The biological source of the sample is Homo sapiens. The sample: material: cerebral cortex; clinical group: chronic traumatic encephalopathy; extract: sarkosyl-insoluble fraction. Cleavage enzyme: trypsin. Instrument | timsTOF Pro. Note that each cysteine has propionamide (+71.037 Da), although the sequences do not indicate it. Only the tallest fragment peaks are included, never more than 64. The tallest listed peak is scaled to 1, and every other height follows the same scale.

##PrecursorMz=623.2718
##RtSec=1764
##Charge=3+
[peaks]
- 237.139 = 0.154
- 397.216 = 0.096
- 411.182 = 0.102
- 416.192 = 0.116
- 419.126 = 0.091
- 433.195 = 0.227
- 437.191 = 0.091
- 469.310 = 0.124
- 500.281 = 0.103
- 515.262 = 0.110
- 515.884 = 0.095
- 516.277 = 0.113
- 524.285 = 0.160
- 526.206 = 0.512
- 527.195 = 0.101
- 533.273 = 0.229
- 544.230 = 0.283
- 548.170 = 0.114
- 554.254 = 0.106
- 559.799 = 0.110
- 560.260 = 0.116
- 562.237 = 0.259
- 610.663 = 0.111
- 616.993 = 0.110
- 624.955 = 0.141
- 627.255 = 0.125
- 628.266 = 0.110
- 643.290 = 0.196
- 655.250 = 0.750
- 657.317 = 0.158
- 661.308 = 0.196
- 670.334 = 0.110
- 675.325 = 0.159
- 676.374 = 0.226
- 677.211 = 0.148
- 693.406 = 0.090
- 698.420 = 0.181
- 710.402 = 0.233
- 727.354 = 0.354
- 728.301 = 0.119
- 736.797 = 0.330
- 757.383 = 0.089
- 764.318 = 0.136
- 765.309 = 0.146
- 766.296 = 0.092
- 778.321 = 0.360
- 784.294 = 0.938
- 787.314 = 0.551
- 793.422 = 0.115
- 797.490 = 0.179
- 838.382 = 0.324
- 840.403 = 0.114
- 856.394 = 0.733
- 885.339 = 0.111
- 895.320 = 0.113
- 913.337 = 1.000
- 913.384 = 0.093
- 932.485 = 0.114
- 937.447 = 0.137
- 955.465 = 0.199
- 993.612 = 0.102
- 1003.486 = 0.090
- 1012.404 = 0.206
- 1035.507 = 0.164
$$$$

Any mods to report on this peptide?
No modification to report.

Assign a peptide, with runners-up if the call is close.
1. HVCDEEEVEGHHTIY	very high

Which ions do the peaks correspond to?
533.27 → y4+
670.33 → y5+
727.35 → y6+
856.39 → y7+
955.47 → y8+
411.18 → b3+
526.21 → b4+
655.25 → b5+
784.29 → b6+
913.34 → b7+
1012.40 → b8+
736.80 → b12++
787.31 → b13++
515.26 → y4-H2O+
838.38 → y7-H2O+
937.45 → y8-H2O+
895.32 → b7-H2O+
778.32 → b13-H2O++
627.26 → a5+
885.34 → a7+
419.13 → CDE internal
433.20 → GHHT internal
548.17 → CDEE internal

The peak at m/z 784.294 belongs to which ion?
The peak at m/z 784.294 is b6+: the first 6 residues (HVCDEE), charge 1+.

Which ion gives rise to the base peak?
Peak m/z 913.337 -> b7+: the first 7 residues (HVCDEEE), charge 1+.

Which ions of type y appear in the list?
y4, y5, y6, y7 and y8.